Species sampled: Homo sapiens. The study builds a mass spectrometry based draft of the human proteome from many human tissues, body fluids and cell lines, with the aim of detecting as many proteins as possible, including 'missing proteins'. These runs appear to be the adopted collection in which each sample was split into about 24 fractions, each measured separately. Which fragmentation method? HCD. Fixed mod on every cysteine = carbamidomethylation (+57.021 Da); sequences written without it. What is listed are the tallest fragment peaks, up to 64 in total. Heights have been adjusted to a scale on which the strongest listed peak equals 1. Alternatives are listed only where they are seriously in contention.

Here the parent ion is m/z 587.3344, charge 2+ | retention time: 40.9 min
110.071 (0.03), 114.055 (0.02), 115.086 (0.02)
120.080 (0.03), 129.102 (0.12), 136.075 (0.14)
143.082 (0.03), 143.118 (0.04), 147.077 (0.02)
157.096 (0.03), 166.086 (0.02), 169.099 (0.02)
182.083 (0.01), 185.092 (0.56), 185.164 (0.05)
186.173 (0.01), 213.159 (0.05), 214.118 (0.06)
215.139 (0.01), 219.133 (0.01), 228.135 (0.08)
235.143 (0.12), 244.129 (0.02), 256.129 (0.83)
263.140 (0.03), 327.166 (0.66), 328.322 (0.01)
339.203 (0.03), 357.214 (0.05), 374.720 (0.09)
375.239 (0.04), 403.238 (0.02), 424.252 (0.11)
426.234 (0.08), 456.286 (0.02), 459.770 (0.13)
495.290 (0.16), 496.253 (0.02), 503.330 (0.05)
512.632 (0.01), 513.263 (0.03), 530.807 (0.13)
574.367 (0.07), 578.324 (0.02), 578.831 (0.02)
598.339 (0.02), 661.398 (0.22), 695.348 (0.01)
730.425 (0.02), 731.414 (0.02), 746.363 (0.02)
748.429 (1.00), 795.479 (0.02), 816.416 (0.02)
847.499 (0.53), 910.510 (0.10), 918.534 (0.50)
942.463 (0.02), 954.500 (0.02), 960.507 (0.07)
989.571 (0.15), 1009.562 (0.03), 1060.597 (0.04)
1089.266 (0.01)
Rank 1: [+42.0106]-AAAAVSSAKRSL
Match confidence: firm
Calculated mass: 1172.6513 Da
Matched intensity: 82%
Bonds covered: 10 of 11
Protein's organism: Homo sapiens
Measured neutral mass: 1172.654 Da
Order not fixed by the main ion series: S11-L12
Assignments:
y(2): 219.13
y(3): 375.24
y(4): 503.33
y(5): 574.37
y(6): 661.40
y(7): 748.43
y(7)^2: 374.72
y(8): 847.50
y(8)^2: 424.25
y(9): 918.53
y(9)^2: 459.77
y(10): 989.57
y(10)^2: 495.29
y(11)^2: 530.81
b(1): 114.06
b(2): 185.09
b(3): 256.13
b(4): 327.17
b(5): 426.23
b(6): 513.26
y(7)-H2O: 730.43
a(2): 157.10
a(3): 228.14
prec-H2O^2: 578.32
int. AA-CO: 115.09
int. AA: 143.08
int. AAA: 214.12
prec-H2O^2 13C: 578.83